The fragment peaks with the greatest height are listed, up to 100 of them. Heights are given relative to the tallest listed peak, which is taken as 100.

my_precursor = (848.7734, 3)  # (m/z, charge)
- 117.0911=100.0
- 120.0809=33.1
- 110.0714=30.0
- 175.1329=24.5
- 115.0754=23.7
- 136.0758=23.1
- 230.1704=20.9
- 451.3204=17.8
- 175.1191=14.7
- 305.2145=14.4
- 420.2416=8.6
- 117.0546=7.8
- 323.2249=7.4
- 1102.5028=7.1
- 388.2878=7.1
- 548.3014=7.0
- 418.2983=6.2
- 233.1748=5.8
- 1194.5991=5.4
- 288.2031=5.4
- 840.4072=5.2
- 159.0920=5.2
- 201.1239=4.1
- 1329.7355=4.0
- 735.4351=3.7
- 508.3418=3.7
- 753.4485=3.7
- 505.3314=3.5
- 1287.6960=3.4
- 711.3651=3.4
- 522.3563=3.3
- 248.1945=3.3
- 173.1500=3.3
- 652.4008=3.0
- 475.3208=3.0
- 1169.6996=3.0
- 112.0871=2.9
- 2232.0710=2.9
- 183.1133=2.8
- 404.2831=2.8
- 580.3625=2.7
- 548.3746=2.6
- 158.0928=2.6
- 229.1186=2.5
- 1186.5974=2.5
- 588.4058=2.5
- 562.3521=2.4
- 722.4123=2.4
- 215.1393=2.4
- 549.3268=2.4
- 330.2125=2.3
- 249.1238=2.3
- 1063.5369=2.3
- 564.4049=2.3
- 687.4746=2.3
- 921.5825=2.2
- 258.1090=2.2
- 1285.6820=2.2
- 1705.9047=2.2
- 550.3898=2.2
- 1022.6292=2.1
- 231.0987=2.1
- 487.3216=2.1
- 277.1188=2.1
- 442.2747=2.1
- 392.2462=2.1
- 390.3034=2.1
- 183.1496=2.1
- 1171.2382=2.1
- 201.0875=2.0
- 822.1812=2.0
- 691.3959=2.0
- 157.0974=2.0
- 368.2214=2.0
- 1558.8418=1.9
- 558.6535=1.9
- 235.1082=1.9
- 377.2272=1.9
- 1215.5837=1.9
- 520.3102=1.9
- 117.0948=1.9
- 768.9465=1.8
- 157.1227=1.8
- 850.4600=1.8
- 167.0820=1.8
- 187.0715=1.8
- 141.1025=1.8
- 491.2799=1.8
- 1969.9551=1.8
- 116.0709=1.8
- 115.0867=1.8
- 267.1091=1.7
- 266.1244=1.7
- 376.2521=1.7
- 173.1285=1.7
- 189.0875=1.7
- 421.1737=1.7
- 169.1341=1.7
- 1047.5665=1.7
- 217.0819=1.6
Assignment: (tmtpro)-DAGYEFDIC(cam)FTSVQK(tmtpro)R
Confidence: very high
Other candidates: n/a
Formula: C101[13C]14H176N24[15N]4O34S
Theoretical neutral mass: 2543.2976 Da
Precursor error: +0.3 ppm
Share of listed intensity explained: 25%
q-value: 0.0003
Protein match: Phosphoglycerate mutase 1 (PGAM1, P18669)
Protein's organism: Homo sapiens
Neutral mass: 2543.298 Da
Stretches of unproven order: F6-D7, S12-K15
Peak assignments: immonium R-NH3 (112.0871) | immonium F (120.0809) | immonium Y (136.0758) | y1-NH3 (158.0928) | y1 (175.1191) | cleaved tag (305.2145) | a1 (392.2462) | b1 (420.2416) | internal AGYE (421.1737) | b2 (491.2799) | a3 (520.3102) | b3 (548.3014) | b4 (711.3651) | b5 (840.4072) | y5 (921.5825) | y6 (1022.6292) | b7 (1102.5028) | y7 (1169.6996) | b8 (1215.5837) | y8 (1329.7355)

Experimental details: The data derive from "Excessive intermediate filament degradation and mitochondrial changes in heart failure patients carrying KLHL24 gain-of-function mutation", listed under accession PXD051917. In terms of species, the sample is from Homo sapiens. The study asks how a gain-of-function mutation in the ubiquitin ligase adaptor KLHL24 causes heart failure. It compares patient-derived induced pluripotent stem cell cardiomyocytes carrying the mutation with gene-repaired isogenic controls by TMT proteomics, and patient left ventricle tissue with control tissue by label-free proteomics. Cleavage enzyme: trypsin. Fragment spectra were generated by HCD and measured on Orbitrap Exploris 480.